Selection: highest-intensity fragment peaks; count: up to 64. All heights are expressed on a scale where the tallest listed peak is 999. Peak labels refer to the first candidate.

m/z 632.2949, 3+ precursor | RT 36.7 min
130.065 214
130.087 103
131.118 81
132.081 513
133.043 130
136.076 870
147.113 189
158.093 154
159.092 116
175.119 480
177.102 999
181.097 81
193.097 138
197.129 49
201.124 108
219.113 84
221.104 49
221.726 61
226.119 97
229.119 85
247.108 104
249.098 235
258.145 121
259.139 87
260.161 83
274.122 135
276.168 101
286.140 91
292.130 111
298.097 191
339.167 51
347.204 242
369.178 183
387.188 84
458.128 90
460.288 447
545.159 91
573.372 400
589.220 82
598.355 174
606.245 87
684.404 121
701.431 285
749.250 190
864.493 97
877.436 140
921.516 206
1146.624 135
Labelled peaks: y1 at 175.119, y2 at 276.168, y3 at 347.204, y4 at 460.288, y5 at 573.372, y6 at 701.431, y7 at 864.493, y8 at 921.516, y10 at 1146.624, b2 at 292.130, b4 at 589.220, b5 at 749.250, y1-NH3 at 158.093, y2-NH3 at 259.139, y6-NH3 at 684.404, b2-H2O at 274.122, a1 at 177.102, internal PQ at 226.119, internal C(+57.02)H at 298.097, internal C(+57.02)HC(+57.02) at 458.128, internal SC(+57.02)HC(+57.02) at 545.159, imm C(cam) at 133.043, imm Y at 136.076
Interpretation: (+57.02)-FSC(+57.02)HC(+57.02)PQGYQLLATR 70%

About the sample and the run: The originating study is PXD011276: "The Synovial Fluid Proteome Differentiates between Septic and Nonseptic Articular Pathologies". Source species: Equus caballus. The study profiles the equine synovial fluid proteome to find protein markers that separate septic from non-septic joint disease, and osteoarthritis from osteochondrosis. Synovial fluid from clinically diagnosed horses and from healthy abattoir joints was compared by label-free quantitative proteomics. The runs here cover the healthy, osteoarthritis and osteochondrosis groups. Sample conditions: material: synovial fluid; health: osteochondrosis; extract: ProteoMiner low-abundance protein enrichment, on-bead tryptic digest. Protease: trypsin. The mass spectrometer was Q Exactive.